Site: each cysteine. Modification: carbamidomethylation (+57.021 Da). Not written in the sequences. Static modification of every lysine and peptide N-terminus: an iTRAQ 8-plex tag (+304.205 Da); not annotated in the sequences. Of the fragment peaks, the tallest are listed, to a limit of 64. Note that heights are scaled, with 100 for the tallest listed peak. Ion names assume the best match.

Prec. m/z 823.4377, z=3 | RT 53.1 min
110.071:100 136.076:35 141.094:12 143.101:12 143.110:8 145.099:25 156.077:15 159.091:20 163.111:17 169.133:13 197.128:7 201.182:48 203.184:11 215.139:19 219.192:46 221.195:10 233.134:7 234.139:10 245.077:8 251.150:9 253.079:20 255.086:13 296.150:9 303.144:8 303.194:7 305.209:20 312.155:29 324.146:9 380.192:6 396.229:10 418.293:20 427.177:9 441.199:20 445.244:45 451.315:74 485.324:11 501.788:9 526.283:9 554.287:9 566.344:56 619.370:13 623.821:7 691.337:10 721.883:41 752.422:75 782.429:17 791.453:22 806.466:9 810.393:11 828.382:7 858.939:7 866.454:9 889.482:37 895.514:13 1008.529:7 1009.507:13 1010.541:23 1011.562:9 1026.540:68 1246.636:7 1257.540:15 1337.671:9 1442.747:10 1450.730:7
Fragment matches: none made
Candidate: unknown

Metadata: The material is from Penaeus vannamei. Recorded for this sample: material: hepatopancreas; treatment: white spot syndrome virus infection; time: 12 h post infection. For digestion, trypsin was used. The instrument used was Q Exactive HF.